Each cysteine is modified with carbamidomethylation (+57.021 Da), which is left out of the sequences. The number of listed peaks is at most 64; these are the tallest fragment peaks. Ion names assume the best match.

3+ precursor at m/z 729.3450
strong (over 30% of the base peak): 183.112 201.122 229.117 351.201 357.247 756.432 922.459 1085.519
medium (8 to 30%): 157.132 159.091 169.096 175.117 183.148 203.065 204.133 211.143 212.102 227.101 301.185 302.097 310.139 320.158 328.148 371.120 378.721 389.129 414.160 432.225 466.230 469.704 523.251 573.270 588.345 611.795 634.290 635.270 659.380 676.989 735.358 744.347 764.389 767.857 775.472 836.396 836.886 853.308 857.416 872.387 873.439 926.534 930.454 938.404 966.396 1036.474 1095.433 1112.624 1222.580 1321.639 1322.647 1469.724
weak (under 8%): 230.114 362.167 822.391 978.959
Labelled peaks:
357.247: y3
775.472: y7
853.308: b6
966.396: b7
1095.433: b8
Match: YDERECLEQGMTFAVPLK [fairly high]
Elemental formula: C95H148N24O31S2; Matched intensity: 12%; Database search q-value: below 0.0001; From protein: DNA-directed RNA polymerase subunit beta (rpoB, A0A0K2GAJ6); Protein positions: 84-101; Species: Nitrospira moscoviensis; Measured neutral mass: 2185.013 Da; Stretches of unproven order: Y1-C6, Q9-M11, T12-V15, P16-K18

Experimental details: The biological source of the sample is Nitrospira moscoviensis. Recorded for this sample: run type: fraction series; strain: M-1; genome: NZ_CP011801.1; material: cells; medium: NOB mineral salts medium with nitrite; setting: membrane bioreactor, steady state; extract: soluble protein fraction, high pH reversed-phase fractionated; fraction: high pH fraction 8. Digestion enzyme: trypsin. The spectra were recorded on Q Exactive.